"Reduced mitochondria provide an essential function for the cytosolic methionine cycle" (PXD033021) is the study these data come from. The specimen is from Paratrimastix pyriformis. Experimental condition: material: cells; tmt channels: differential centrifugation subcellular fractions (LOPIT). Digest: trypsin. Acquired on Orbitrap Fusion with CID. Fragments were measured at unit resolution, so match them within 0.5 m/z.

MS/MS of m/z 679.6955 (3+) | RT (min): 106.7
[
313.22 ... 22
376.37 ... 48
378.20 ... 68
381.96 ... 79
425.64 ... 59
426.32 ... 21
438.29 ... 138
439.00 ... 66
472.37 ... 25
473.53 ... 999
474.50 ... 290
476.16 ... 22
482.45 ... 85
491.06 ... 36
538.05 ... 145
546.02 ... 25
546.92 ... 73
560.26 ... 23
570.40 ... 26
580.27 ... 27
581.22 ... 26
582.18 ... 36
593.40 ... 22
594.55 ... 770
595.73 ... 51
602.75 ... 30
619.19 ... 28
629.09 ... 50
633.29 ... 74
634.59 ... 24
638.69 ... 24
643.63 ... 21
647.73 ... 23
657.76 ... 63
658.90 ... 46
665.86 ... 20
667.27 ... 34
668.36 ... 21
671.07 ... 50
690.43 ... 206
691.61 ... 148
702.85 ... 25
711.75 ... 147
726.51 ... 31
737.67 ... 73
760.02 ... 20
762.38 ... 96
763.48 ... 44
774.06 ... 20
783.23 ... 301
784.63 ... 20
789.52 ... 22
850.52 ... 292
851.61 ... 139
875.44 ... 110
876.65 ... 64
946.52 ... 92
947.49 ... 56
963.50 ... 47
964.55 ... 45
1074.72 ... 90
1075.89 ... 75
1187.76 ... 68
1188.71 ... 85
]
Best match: (tmt)-TSAAMALAQIC(cam)GC(cam)PK(tmt) - 99%
Molecular formula: C80[13C]8H151N21[15N]2O25S3
Monoisotopic mass: 2036.0623 Da
Error: +1.2 ppm
Share of listed intensity explained: 69%
Organism: Paratrimastix pyriformis
Observed mass: 2036.065 Da
Peak assignments: 376.37 [y1], 438.29 [b7++], 473.53 [y2], 474.50 [y2 isotope], 482.45 [y6++], 538.05 [b9++], 560.26 [b4], 594.55 [b10++], 633.29 [y3], 690.43 [y4], 762.38 [b6], 763.48 [b6 isotope], 783.23 [b13++], 850.52 [y5], 851.61 [y5 isotope], 875.44 [b7], 946.52 [b8 or y6-NH3], 963.50 [y6], 1074.72 [b9], 1075.89 [b9 isotope], 1187.76 [b10]